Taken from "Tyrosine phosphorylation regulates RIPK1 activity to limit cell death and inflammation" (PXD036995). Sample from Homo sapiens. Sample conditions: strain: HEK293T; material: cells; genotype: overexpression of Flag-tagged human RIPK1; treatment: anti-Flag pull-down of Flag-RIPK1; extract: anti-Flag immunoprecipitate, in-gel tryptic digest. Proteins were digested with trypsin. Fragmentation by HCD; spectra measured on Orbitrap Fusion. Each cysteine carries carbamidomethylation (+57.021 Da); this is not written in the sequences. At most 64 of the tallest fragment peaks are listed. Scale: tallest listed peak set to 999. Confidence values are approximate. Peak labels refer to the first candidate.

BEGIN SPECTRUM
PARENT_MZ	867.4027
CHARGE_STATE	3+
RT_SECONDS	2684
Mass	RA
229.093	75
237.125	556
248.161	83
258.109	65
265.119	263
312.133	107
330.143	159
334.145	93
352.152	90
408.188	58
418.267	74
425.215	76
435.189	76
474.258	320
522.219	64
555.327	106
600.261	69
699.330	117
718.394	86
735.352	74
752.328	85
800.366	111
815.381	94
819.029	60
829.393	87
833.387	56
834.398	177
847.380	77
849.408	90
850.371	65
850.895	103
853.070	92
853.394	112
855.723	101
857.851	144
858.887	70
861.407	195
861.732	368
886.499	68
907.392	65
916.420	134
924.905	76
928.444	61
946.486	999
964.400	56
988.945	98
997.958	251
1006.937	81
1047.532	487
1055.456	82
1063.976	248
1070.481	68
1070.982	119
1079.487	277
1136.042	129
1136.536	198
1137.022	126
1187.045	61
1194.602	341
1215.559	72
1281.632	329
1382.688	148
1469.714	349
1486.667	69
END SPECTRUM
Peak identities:
- 474.258: y4
- 886.499: y8
- 815.381: y14(2+)
- 850.895: y15(2+)
- 916.420: y16(2+)
- 997.958: y17(2+)
- 1079.487: y18(2+)
- 1136.042: y19(2+)
- 229.093: b3
- 330.143: b4
- 857.851: b15(2+)
- 907.392: b16(2+)
- 964.400: b17(2+)
- 1063.976: b19(2+)
- 988.945: y17-H2O(2+)
- 1070.481: y18-H2O(2+)
- 1070.982: y18-NH3(2+)
- 312.133: b4-H2O
- 425.215: b5-H2O
- 752.328: b7-NH3
- 1055.456: b19-NH3(2+)
- 861.407: precursor-H2O(3+)
- 861.732: precursor-NH3(3+)
- 1136.536: y19(2+)+i
Interpretation: NGGTLYYMAPEHLNDVNAKPTEK + a calcium ion in place of two protons (+37.947 Da) (site open), probability 90%
Protein match: Receptor-interacting serine/threonine-protein kinase 1 (RIPK1, Q13546); Protein's organism: Homo sapiens